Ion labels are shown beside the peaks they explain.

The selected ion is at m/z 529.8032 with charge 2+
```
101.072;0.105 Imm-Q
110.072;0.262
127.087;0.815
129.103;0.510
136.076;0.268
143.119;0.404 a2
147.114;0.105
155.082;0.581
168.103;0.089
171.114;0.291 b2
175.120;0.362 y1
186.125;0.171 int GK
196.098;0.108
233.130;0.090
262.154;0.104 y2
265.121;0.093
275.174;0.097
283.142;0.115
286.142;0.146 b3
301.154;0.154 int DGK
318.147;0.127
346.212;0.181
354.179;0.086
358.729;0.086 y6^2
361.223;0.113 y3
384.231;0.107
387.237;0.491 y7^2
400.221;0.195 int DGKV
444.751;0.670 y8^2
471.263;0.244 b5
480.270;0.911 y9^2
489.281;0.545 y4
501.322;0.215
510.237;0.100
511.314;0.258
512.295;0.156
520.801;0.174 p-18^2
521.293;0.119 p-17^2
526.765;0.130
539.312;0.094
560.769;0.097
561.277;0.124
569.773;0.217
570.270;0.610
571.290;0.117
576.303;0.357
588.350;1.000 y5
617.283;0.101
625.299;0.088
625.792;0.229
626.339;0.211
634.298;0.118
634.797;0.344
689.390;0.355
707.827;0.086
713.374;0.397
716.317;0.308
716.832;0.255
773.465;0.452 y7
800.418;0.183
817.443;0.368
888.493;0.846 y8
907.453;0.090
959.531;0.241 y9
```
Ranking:
1. VADGKVQVSR | 0.99
PTMs: none
Calculated monoisotopic mass: 1057.5880 Da
Precursor mass error: +3.6 ppm
Share of listed intensity explained: 46%
From protein: Large ribosomal subunit protein uL6 (rplF, A0A4P6HSQ8)
Position in protein: 45-54
Peptide ends: one end was not made by the enzyme
Order not fixed by the main ion series: none

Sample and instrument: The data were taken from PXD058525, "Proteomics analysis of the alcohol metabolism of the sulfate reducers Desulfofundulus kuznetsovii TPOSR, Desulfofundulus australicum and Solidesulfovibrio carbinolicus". Sample conditions: material: cells; genotype: wild type; treatment: electron donor: ethanol; dose: 20 mM; medium: sulfate basal medium with cobalt and vitamin B12; time: mid-exponential phase. The digestion used trypsin. For these measurements the instrument was Orbitrap Exploris 480 and fragmentation was done by HCD.